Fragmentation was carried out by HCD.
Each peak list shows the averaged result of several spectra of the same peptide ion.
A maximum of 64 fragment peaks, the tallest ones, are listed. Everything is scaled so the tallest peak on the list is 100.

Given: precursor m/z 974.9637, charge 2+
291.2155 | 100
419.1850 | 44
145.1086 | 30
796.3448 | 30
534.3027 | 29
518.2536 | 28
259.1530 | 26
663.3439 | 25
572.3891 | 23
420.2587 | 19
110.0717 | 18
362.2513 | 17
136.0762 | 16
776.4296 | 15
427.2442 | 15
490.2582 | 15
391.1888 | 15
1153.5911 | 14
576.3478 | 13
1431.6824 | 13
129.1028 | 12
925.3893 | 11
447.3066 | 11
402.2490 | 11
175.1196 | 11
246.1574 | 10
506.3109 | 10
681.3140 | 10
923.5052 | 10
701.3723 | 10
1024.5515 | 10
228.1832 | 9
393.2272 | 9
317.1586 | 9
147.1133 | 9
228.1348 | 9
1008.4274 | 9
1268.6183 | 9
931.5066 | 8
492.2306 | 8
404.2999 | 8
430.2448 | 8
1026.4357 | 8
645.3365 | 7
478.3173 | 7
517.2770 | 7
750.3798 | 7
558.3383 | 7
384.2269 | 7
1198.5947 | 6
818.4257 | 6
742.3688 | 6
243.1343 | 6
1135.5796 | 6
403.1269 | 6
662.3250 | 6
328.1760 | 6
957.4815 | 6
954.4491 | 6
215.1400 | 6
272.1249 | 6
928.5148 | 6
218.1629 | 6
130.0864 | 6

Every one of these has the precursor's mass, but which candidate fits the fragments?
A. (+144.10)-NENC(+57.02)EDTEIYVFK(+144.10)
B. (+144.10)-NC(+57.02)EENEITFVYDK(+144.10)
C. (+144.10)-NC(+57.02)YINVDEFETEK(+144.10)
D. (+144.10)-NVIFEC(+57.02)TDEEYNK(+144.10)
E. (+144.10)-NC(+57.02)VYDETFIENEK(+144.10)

(+144.10)-NC(+57.02)VYDETFIENEK(+144.10), option E. How many b and y ions does each candidate match? 2 for A, 4 for B, 4 for C, 3 for D and 17 for E.

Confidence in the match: 99%
Peak labels:
y_1	291.2155
y_2	420.2587
y_3	534.3027
y_4	663.3439
y_5	776.4296
y_6	923.5052
y_7	1024.5515
y_8	1153.5911
y_9	1268.6183
y_10	1431.6824
b_1	259.1530
b_2	419.1850
b_3	518.2536
b_4	681.3140
b_5	796.3448
b_6	925.3893
b_7	1026.4357
y_2-H2O	402.2490
y_3-NH3	517.2770
y_4-H2O	645.3365
y_8-H2O	1135.5796
b_7-H2O	1008.4274
a_2	391.1888
a_3	490.2582
IE-CO internal	215.1400
IE internal	243.1343
immonium Y	136.0762
intact tag	145.1086